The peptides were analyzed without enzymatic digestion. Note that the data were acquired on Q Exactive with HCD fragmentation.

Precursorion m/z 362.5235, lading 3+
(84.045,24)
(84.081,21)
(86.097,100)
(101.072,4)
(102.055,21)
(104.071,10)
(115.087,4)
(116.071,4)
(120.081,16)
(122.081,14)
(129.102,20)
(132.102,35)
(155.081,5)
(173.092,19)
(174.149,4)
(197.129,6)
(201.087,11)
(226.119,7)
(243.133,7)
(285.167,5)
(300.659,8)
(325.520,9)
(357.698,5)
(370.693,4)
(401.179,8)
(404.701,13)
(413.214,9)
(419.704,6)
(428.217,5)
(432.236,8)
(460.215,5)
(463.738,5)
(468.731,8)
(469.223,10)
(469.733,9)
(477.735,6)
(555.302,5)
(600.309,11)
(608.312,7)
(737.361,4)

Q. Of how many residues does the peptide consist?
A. 9 residues.

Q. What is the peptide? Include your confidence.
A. AEKRDPQEL
Confidence: 95%

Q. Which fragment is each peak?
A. 132.102 -> y1, 201.087 -> b2, 600.309 -> b5, 300.659 -> b5 2+, 413.214 -> b7 2+, 477.735 -> b8 2+, 243.133 -> y2-H2O, 404.701 -> b7-NH3 2+, 468.731 -> b8-H2O 2+, 173.092 -> a2, 226.119 -> int(PQ), 84.045 -> immonium E-H2O, 84.081 -> immonium K-NH3, 86.097 -> immonium L/I, 101.072 -> immonium Q, 102.055 -> immonium E

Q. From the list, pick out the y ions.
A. y1.